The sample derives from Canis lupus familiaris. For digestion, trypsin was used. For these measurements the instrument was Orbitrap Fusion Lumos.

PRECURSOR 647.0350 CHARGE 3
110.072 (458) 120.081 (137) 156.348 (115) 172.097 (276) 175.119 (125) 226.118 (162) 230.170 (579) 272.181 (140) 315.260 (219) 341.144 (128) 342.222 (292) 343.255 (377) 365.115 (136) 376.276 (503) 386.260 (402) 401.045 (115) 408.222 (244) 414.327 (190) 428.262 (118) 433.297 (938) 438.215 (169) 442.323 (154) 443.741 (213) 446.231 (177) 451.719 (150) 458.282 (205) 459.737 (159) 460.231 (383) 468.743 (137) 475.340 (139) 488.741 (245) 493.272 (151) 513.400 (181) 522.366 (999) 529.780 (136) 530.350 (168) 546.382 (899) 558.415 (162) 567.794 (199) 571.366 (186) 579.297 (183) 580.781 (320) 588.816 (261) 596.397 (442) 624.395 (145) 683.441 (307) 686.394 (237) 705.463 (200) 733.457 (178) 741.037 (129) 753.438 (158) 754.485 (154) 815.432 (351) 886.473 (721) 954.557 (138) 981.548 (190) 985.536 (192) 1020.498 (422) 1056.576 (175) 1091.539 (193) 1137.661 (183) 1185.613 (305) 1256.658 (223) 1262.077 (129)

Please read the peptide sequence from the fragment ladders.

The precursor at m/z 647.0350 with charge 3+ has a neutral mass of 1938.083 Da.

The y series goes from the C-terminus, and its starting value is water plus a proton (19.018):
y1 376.276: +357.258 = K(+229.16)
y2 433.297: +57.021 = G
y3 546.382: +113.085 = L/I
y4 683.441: +137.059 = H
y5 754.485: +71.044 = A
y7 954.557: +200.072 = a gap that fits A + E, or C + P (order open)
How far from the last y ion to MH+? 984.53 = residues not identified by this step

The b ladder begins at 1.007 (a proton) and is read from the N-terminus:
b? 458.282: +457.275 = a gap that fits D + L/I, or E + V, or M + P, after taking off the terminal +229.16 (order open)
b? 571.366: +113.084 = L/I
b? 686.394: +115.028 = D
b? 815.432: +129.038 = E
b? 886.473: +71.041 = A
b? 985.536: +99.063 = V
b? 1056.576: +71.040 = A
b? 1185.613: +129.037 = E
b? 1256.658: +71.045 = A

Reading, N- to C-terminus: <gap 457.275>LDEAVAEAHLGK(+229.16) (unresolved stretches are given as masses). L is written for L/I.

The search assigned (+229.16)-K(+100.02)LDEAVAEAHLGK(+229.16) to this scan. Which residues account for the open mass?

Gap 457.275 -> (+229.16)-K(+100.02) (457.274)
The peptide's calculated mass is 1938.083 Da.

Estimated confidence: 90%
What each peak is: 433.297 = y2, 546.382 = y3, 886.473 = b5, 230.170 = tag ion, 376.276 = y1, 110.072 = imm(H), 815.432 = b4, 683.441 = y4, 1185.613 = b8, 342.222 = y4++, 408.222 = b4++, 686.394 = b3, 1256.658 = b9, 443.741 = b5++, 458.282 = b1, 985.536 = b6, 571.366 = b2, 1056.576 = b7, 754.485 = y5, 493.272 = b6++, 954.557 = y7